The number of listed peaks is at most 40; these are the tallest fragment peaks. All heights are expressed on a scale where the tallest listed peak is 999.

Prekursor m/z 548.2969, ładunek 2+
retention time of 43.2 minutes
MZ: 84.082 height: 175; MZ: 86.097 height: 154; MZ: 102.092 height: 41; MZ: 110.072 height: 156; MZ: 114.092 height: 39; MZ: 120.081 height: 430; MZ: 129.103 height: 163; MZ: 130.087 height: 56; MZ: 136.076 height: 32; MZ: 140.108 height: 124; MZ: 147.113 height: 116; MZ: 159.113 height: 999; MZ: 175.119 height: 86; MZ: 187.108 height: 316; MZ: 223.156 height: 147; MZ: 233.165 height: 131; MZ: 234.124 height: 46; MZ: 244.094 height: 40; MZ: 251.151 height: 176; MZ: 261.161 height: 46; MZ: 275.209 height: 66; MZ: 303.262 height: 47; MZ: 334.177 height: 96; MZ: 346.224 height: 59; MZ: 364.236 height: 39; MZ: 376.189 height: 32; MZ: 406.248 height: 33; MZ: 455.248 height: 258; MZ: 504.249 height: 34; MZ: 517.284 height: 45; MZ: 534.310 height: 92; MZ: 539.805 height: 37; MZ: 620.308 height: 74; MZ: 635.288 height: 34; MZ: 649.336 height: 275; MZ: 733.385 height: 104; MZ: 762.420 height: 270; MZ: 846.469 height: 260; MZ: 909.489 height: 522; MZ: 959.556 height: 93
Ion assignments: 147.113: y1; 275.209: y2; 406.248: y3; 534.310: y4; 649.336: y5; 762.420: y6; 909.489: y7; 455.248: y7++; 187.108: b2; 334.177: b3; 129.103: y1-H2O; 130.087: y1-NH3; 517.284: y4-NH3; 159.113: a2; 233.165: int FL-CO; 244.094: int DQ; 261.161: int FL; 376.189: int FLD; 504.249: int FLDQ; 84.082: imm. K-NH3; 86.097: imm. L/I; 120.081: imm. F
Likeliest peptide: SVFLDQMKK (prob. 99%)
Mods: none
Cleavages seen: 7 of 8
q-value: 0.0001
Species: Homo sapiens
Precursor neutral mass: 1094.579 Da
Order not shown by the fragments: S1-V2

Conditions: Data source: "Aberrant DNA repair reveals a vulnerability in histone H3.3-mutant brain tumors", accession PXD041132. The specimen is from Homo sapiens. Sample details: strain: U2OS; material: cells (histone gel bands from total extract). The proteins had been digested by trypsin. For these measurements the instrument was Q Exactive HF and fragmentation was done by HCD.